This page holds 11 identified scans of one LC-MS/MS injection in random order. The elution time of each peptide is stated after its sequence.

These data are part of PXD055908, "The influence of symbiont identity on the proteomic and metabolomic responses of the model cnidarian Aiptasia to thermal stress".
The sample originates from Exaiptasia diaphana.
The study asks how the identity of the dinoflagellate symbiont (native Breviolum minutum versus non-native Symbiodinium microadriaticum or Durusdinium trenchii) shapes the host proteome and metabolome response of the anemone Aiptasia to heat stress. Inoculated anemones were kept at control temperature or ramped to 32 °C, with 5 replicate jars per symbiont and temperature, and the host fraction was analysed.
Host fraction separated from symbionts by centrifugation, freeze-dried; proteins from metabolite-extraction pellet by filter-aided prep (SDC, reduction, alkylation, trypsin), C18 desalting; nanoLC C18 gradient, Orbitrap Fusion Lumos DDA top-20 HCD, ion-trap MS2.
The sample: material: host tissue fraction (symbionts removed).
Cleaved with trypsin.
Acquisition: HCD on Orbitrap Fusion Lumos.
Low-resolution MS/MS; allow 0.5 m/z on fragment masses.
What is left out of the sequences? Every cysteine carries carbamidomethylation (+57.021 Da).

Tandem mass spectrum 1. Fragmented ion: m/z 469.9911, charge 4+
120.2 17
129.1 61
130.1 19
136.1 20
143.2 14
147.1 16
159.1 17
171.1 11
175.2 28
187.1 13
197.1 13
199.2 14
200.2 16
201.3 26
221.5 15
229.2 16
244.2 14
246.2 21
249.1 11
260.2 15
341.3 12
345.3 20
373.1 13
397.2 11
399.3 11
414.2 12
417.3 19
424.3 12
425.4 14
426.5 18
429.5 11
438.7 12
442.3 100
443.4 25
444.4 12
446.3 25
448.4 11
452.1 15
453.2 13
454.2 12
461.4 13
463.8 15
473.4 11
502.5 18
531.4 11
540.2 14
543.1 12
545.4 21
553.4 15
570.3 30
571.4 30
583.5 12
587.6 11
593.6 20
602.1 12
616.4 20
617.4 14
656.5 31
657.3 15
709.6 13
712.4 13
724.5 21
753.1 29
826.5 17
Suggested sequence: VCLSSKEDVDKAVEAAR
Probability correct: 0.99
Identified fragments: 175.2 [y1] | 229.2 [y2-NH3] | 246.2 [y2] | 260.2 [b2] | 442.3 [b4-H2O] | 443.4 [b4-H2O M+1] | 446.3 [y4] | 545.4 [y5] | 602.1 [y11(2+)] | 616.4 [y6] | 709.6 [y13(2+)] | 753.1 [y14(2+)]
Retention time: 29.9 min

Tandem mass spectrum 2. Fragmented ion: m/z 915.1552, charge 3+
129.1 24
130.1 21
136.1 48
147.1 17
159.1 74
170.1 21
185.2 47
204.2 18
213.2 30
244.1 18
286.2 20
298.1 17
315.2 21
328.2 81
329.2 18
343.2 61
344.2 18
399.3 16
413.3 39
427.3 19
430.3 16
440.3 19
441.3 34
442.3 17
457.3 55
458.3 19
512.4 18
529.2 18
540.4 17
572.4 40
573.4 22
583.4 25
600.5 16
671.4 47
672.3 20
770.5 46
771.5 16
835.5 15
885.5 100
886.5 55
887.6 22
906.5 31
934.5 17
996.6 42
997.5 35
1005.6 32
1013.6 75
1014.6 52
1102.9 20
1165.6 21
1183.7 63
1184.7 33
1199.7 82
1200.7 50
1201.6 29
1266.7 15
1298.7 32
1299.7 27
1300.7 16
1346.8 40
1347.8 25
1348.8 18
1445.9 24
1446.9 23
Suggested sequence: LVDIVASLDKEYVVWQDVVDNPVK
Probability correct: 0.99
Identified fragments: 129.1 [y1-H2O] | 136.1 [imm(Y)] | 147.1 [y1] | 159.1 [imm(W)] | 185.2 [a2] | 213.2 [b2] | 328.2 [b3] | 343.2 [y3] | 440.3 [y4-NH3] | 441.3 [b4] | 457.3 [y4] | 458.3 [y4 M+1] | 512.4 [a5] | 540.4 [b5] | 572.4 [y5] | 583.4 [a6 or b11-H2O(2+)] | 600.5 [y10(2+)] | 671.4 [y6] | 672.3 [y6 M+1] | 770.5 [y7] | 771.5 [y7 M+1] | 885.5 [y8] | 886.5 [y8 M+1] | 996.6 [y9-NH3] | 1013.6 [y9] | 1014.6 [y9 M+1] | 1102.9 [y19(2+)] | 1183.7 [b11] | 1184.7 [b11 M+1] | 1199.7 [y10] | 1200.7 [y10 M+1] | 1298.7 [y11] | 1299.7 [y11 M+1] | 1346.8 [b12] | 1347.8 [b12 M+1] | 1445.9 [b13] | 1446.9 [b13 M+1]
Retention time: 82.4 min

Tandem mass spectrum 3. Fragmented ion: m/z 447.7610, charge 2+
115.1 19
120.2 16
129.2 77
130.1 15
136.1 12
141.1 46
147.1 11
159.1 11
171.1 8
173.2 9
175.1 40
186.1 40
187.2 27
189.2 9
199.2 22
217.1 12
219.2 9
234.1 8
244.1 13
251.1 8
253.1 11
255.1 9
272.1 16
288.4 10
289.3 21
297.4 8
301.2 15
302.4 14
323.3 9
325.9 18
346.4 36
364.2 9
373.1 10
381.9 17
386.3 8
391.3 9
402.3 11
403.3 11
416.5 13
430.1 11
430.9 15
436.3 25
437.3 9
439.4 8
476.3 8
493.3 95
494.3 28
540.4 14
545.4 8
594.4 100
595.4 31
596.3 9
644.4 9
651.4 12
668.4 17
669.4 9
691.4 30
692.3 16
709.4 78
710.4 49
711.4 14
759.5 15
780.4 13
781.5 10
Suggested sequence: NAIPPNLR
Probability correct: 0.98
Identified fragments: 175.1 [y1] | 186.1 [b2] | 288.4 [y2] | 402.3 [y3] | 476.3 [b5-NH3] | 493.3 [b5] | 494.3 [b5 M+1] | 709.4 [y6] | 780.4 [y7]
Retention time: 13.9 min

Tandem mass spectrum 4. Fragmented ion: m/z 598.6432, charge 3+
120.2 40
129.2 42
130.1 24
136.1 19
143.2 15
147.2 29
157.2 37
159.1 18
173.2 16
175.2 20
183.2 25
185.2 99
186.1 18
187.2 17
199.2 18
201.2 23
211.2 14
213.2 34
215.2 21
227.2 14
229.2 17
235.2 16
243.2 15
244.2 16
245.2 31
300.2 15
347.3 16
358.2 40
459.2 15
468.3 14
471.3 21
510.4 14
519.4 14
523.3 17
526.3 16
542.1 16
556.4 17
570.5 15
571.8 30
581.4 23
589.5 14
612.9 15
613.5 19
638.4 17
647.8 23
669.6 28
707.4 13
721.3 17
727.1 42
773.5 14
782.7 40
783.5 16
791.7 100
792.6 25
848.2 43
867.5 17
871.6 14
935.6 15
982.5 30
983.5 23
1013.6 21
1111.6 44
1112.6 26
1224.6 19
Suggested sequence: VLEDLLEDTKQFSEK
Probability correct: 0.99
Identified fragments: 120.2 [imm(F)] | 129.2 [y1-H2O] | 147.2 [y1] | 185.2 [a2] | 213.2 [b2] | 510.4 [y4] | 556.4 [y9(2+)] | 612.9 [y10(2+)] | 638.4 [y5] | 669.6 [y11(2+)] | 707.4 [b12-H2O(2+)] | 727.1 [y12(2+)] | 782.7 [y13-H2O(2+)] | 791.7 [y13(2+)] | 848.2 [y14(2+)] | 867.5 [y7] | 982.5 [y8] | 983.5 [y8 M+1] | 1111.6 [y9] | 1112.6 [y9 M+1] | 1224.6 [y10]
Retention time: 56.9 min

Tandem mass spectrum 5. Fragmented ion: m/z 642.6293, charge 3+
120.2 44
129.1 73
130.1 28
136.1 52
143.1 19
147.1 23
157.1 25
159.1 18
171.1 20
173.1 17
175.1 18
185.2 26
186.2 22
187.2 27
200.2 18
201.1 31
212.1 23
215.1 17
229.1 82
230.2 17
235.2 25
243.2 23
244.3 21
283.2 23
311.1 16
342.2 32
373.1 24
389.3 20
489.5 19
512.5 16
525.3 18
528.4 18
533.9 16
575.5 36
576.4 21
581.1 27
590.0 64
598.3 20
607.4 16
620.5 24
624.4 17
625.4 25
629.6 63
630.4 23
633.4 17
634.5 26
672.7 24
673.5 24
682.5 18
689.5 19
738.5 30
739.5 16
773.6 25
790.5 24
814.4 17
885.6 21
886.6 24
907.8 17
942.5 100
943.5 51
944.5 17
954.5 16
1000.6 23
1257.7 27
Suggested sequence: ISM(+15.99)YASPCDFYSVNKK
Probability correct: 0.99
Identified fragments: 120.2 [imm(F)] | 129.1 [y1-H2O] | 136.1 [imm(Y)] | 147.1 [y1] | 173.1 [a2] | 201.1 [b2] | 389.3 [y3] | 512.5 [b9-H2O(2+)] | 575.5 [y5] | 581.1 [y9(2+)] | 629.6 [y10(2+)] | 738.5 [y6] | 739.5 [y6 M+1] | 885.6 [y7] | 1000.6 [y8] | 1257.7 [y10]
Retention time: 37.7 min

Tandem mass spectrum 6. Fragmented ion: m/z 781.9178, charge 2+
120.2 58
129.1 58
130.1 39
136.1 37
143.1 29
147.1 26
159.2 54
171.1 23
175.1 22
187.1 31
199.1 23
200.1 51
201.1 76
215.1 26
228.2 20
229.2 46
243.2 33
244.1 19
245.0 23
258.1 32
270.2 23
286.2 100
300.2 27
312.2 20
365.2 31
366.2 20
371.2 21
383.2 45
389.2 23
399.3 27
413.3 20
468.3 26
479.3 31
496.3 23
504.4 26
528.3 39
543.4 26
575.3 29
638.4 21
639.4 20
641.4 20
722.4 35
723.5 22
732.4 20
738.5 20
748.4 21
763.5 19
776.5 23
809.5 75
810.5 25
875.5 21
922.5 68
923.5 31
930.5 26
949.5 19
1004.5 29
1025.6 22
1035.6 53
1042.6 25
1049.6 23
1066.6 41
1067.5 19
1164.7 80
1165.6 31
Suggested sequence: DLGIEIISFADIEK
Probability correct: 0.99
Identified fragments: 120.2 [imm(F)] | 129.1 [y1-H2O] | 147.1 [y1] | 201.1 [a2] | 229.2 [b2] | 258.1 [a3] | 286.2 [b3] | 371.2 [a4 or y3-H2O] | 389.2 [y3] | 399.3 [b4] | 504.4 [y4] | 528.3 [b5] | 575.3 [y5] | 641.4 [b6] | 722.4 [y6] | 809.5 [y7] | 810.5 [y7 M+1] | 922.5 [y8] | 923.5 [y8 M+1] | 1035.6 [y9] | 1164.7 [y10] | 1165.6 [y10 M+1]
Retention time: 77.9 min

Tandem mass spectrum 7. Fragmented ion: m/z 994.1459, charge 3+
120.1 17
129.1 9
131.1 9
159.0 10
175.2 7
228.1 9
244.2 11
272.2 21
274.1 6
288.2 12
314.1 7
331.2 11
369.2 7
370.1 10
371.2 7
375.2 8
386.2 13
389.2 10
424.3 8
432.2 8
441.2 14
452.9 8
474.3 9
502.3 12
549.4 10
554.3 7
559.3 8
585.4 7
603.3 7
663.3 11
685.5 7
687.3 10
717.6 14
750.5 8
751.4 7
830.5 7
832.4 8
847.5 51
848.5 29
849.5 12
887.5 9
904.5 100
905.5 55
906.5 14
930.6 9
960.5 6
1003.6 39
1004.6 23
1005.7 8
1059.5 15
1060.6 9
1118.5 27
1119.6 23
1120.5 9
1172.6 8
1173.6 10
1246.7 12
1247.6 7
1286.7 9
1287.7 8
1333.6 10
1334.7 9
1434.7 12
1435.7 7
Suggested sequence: SADDLTNDKVLNFLTSQDVGPSNYNPR
Probability correct: 0.99
Identified fragments: 120.1 [imm(F)] | 131.1 [a2] | 159.0 [b2] | 175.2 [y1] | 272.2 [y2] | 274.1 [b3] | 369.2 [y3-NH3] | 386.2 [y3] | 389.2 [b4] | 424.3 [y7(2+)] | 452.9 [y8(2+)] | 474.3 [a5] | 502.3 [b5] | 549.4 [y4] | 585.4 [b6-H2O] | 603.3 [b6] | 663.3 [y5] | 717.6 [b13(2+)] | 750.5 [y6] | 830.5 [y7-NH3] | 832.4 [b8] | 847.5 [y7] | 848.5 [y7 M+1] | 887.5 [y8-NH3] | 904.5 [y8] | 905.5 [y8 M+1] | 960.5 [b9] | 1003.6 [y9] | 1004.6 [y9 M+1] | 1059.5 [b10] | 1060.6 [b10 M+1] | 1118.5 [y10] | 1119.6 [y10 M+1] | 1172.6 [b11] | 1246.7 [y11] | 1247.6 [y11 M+1] | 1286.7 [b12] | 1287.7 [b12 M+1] | 1333.6 [y12] | 1334.7 [y12 M+1] | 1434.7 [y13] | 1435.7 [y13 M+1]
Retention time: 64.0 min

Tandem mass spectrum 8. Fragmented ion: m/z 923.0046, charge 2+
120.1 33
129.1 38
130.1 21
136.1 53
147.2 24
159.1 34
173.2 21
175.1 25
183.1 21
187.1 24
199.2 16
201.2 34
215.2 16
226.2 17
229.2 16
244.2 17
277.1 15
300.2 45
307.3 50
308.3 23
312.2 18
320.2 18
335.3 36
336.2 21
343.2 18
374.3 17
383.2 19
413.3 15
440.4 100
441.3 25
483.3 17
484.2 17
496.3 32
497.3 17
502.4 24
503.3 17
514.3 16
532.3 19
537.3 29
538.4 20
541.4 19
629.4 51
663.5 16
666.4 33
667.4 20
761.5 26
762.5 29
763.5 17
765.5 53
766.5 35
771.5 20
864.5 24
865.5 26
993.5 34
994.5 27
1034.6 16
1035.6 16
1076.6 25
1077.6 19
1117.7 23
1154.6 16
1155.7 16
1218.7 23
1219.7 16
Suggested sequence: DAILTITGAM(+15.99)STLTPPVK
Probability correct: 0.99
Identified fragments: 129.1 [y1-H2O] | 147.2 [y1] | 159.1 [a2] | 187.1 [b2] | 229.2 [y2-NH3] | 300.2 [b3] | 343.2 [y3] | 413.3 [b4] | 440.4 [y4] | 441.3 [y4 M+1] | 496.3 [b5-H2O] | 514.3 [b5] | 541.4 [y5] | 666.4 [y13(2+)] | 865.5 [y17(2+)] | 1117.7 [y11] | 1218.7 [y12] | 1219.7 [y12 M+1]
Retention time: 61.8 min

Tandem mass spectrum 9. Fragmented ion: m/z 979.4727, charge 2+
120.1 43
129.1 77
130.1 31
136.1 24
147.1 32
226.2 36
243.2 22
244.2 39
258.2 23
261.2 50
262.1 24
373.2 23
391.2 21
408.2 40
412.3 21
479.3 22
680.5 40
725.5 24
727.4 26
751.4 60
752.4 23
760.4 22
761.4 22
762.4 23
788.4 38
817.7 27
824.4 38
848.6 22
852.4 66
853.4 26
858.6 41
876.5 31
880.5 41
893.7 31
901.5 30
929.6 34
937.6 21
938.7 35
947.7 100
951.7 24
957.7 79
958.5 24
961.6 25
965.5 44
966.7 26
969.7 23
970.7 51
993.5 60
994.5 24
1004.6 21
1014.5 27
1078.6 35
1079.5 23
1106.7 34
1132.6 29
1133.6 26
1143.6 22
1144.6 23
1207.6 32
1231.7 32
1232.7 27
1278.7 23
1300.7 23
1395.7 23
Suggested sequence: (-17.03)-QALTNM(+15.99)GHILEAGGSAFNK
Probability correct: 0.99
Identified fragments: 120.1 [imm(F)] | 129.1 [y1-H2O] | 147.1 [y1] | 243.2 [y2-H2O] | 244.2 [y2-NH3] | 261.2 [y2] | 391.2 [y3-NH3] | 408.2 [y3] | 479.3 [y4] | 680.5 [y7] | 751.4 [y8] | 752.4 [y8 M+1] | 824.4 [a8] | 852.4 [b8] | 853.4 [b8 M+1] | 880.5 [y9] | 965.5 [b9] | 966.7 [b9 M+1] | 970.7 [prec-H2O(2+)] | 993.5 [y10] | 994.5 [y10 M+1] | 1078.6 [b10] | 1079.5 [b10 M+1] | 1106.7 [y11] | 1207.6 [b11] | 1278.7 [b12] | 1300.7 [y13]
Retention time: 49.7 min

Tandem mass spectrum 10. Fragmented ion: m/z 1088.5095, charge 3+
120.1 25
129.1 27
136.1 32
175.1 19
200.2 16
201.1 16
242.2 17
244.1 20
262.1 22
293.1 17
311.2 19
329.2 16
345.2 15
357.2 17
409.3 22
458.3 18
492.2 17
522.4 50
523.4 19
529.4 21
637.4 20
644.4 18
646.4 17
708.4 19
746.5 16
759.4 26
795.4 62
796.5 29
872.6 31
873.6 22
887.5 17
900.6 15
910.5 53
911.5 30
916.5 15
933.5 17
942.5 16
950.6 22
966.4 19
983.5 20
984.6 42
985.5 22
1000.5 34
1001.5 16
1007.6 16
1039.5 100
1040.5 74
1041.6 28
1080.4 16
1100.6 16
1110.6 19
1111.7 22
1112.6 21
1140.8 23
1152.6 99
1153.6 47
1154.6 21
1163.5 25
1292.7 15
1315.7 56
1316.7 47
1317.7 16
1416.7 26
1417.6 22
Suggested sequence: ISKEADDIQYEAQLDQTYIEDSADLFSR
Probability correct: 0.99
Identified fragments: 120.1 [imm(F)] | 136.1 [imm(Y)] | 175.1 [y1] | 201.1 [b2] | 244.1 [y2-H2O] | 262.1 [y2] | 311.2 [b3-H2O] | 329.2 [b3] | 409.3 [y3] | 458.3 [b4] | 522.4 [y4] | 523.4 [y4 M+1] | 529.4 [b5] | 637.4 [y5] | 644.4 [b6] | 708.4 [y6] | 746.5 [b13(2+)] | 759.4 [b7] | 795.4 [y7] | 796.5 [y7 M+1] | 872.6 [b8] | 910.5 [y8] | 911.5 [y8 M+1] | 983.5 [b9-NH3] | 1000.5 [b9] | 1001.5 [b9 M+1] | 1039.5 [y9] | 1040.5 [y9 M+1] | 1152.6 [y10] | 1153.6 [y10 M+1] | 1163.5 [b10] | 1292.7 [b11] | 1315.7 [y11] | 1316.7 [y11 M+1] | 1416.7 [y12] | 1417.6 [y12 M+1]
Retention time: 69.6 min

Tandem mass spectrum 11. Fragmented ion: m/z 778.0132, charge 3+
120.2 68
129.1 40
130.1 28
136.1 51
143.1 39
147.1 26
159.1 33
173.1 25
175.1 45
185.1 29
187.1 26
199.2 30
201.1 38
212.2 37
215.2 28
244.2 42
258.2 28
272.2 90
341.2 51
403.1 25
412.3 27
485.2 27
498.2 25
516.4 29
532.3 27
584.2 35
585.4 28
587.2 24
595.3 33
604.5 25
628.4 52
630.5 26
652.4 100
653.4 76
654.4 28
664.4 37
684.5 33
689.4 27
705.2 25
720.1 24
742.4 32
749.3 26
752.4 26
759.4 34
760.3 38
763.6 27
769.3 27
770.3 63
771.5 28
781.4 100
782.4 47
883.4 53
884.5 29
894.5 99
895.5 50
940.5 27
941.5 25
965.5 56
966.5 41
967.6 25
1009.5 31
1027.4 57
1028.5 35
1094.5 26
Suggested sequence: DTHDDWLGSPNEALEGFSWR
Probability correct: 0.99
Identified fragments: 120.2 [imm(F)] | 159.1 [imm(W)] | 175.1 [y1] | 584.2 [b5] | 595.3 [y4] | 652.4 [y5] | 684.5 [b12(2+)] | 720.1 [b13(2+)] | 770.3 [b6] | 771.5 [b6 M+1] | 781.4 [y6] | 782.4 [y6 M+1] | 883.4 [b7] | 884.5 [b7 M+1] | 894.5 [y7] | 895.5 [y7 M+1] | 940.5 [b8] | 965.5 [y8] | 966.5 [y8 M+1] | 1027.4 [b9] | 1028.5 [b9 M+1] | 1094.5 [y9]
Retention time: 68.1 min